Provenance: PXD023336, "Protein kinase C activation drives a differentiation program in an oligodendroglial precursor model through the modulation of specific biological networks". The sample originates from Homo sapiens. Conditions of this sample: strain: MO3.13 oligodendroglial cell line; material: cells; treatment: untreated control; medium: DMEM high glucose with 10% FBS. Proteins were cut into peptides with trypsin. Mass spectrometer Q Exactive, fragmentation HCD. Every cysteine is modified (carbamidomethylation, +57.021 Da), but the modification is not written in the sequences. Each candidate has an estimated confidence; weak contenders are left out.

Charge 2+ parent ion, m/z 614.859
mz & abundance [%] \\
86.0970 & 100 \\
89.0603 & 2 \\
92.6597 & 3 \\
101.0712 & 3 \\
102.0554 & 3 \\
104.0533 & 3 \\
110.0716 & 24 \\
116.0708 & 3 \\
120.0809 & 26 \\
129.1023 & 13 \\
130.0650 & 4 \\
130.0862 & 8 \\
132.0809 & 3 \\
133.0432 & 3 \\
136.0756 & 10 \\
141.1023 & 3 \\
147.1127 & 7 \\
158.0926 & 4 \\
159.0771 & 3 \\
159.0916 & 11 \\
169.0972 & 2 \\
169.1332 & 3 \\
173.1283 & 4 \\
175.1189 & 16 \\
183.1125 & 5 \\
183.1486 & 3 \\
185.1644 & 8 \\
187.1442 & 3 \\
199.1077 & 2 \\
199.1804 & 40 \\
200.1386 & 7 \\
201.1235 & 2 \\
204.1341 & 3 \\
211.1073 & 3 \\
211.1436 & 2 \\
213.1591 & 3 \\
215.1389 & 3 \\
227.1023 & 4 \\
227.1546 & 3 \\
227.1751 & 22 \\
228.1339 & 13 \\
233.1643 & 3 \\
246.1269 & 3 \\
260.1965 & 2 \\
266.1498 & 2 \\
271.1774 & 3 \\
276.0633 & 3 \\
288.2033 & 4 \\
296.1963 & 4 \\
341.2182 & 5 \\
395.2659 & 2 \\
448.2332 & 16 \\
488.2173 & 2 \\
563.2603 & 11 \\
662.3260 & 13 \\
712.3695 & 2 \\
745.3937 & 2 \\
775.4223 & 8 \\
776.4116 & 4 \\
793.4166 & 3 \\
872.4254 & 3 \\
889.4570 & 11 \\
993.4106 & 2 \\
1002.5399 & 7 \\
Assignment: LLLNLVDCIR
Chance of being right: 99%
Molecular formula: C54H97N15O15S | Calculated mass: 1227.7009 Da | Bonds covered: 7 of 9 | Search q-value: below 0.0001 | Organism: Homo sapiens | Neutral mass: 1227.703 Da | Residues whose order the peaks leave open: N4-L5
Annotation: imm L/I at 86.0970, imm C(cam) at 133.0432, y1-NH3 at 158.0926, y1 at 175.1189, int LV-CO at 185.1644, a2 at 199.1804, int LN-CO at 200.1386, int LV at 213.1591, b2 at 227.1751, int LN at 228.1339, y2-NH3 at 271.1774, int DC at 276.0633, y2 at 288.2033, int LLN at 341.2182, y3 at 448.2332, int LVDC at 488.2173, y4 at 563.2603, y5 at 662.3260, y7-NH3 at 872.4254, y7 at 889.4570, y8 at 1002.5399